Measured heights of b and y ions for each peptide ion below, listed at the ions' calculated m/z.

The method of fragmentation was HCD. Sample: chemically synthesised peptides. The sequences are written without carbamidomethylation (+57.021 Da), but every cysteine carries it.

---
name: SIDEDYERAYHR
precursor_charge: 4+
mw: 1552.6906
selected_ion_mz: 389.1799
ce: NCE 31
moz: [156.59, 175.12, 201.12, 312.18, 316.15, 332.17, 351.69, 416.21, 475.24, 497.75, 546.28, 555.26, 619.78, 677.29]
rel: [20, 410, 90, 120, 10, 30, 200, 270, 80, 779, 140, 999, 180, 140]
annotation: ["y2++", "y1", "b2", "y2", "b3", "y7+++", "y5++", "y6++", "y3", "y7++", "y4", "y8++", "y9++", "y10++"]

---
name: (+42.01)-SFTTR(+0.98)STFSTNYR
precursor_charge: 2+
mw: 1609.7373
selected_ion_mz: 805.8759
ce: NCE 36
moz: [175.12, 277.12, 338.18, 378.17, 452.23, 479.21, 553.27, 640.30, 787.37, 888.42, 975.45, 1132.54, 1233.59, 1334.63]
rel: [130, 100, 100, 130, 80, 20, 90, 360, 400, 400, 999, 90, 80, 10]
annotation: ["y1", "b2", "y2", "b3", "y3", "b4", "y4", "y5", "y6", "y7", "y8", "y9", "y10", "y11"]

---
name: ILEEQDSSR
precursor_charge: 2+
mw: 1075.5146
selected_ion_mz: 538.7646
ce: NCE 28
moz: [175.12, 227.18, 296.64, 349.18, 356.22, 464.21, 482.22, 485.26, 592.27, 721.31, 850.35, 963.44]
rel: [30, 400, 20, 60, 50, 80, 80, 20, 150, 290, 999, 240]
annotation: ["y1", "b2", "y5++", "y3", "b3", "y4", "y8++", "b4", "y5", "y6", "y7", "y8"]